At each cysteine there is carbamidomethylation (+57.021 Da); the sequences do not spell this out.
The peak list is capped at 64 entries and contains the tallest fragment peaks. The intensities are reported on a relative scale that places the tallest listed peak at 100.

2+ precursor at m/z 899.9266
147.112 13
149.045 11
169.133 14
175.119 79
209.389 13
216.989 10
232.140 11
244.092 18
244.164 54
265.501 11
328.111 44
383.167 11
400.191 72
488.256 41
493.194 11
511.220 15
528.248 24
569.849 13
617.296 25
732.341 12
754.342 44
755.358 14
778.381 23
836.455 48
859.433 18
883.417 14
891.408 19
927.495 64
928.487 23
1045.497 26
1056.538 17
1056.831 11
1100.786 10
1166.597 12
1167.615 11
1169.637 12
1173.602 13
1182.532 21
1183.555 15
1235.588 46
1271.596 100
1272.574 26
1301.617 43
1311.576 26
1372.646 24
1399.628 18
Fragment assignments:
y1 +R	175.119
y2 +G	232.140
y4 +QQ	488.256
y5 +E	617.296
y7 +LE	859.433
y8 +W	1045.497
y10 +PE	1271.596
y11 +Q	1399.628
y12 2+ +R	778.381
b3 +AGD	244.092
b4 +R	400.191
b5 +Q	528.248
b7 +PE	754.342
b10 +WLE	1182.532
b11 +E	1311.576
b4-NH3	383.167
b5-NH3	511.220
precursor-NH3 2+	891.408
Best hit: AGDRQPEWLEEQQGR
Confidence in the match: 99%
Alternatives: none found
Modified residues: none | Elemental formula: C75H115N25O27 | Monoisotopic mass: 1797.8394 Da | Intensity explained: 49% | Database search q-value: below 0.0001 | Taxon: Homo sapiens | Precursor neutral mass: 1797.839 Da | Order not shown by the fragments: A1-D3, P6-E7, L9-E10

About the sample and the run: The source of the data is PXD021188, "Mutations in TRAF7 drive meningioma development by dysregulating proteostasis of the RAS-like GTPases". Taxonomy: Homo sapiens. Sample conditions: material: primary meningeal cells; extract: tryptic digest, total proteome. The digesting enzyme was trypsin. Instrument for these spectra: Q Exactive HF.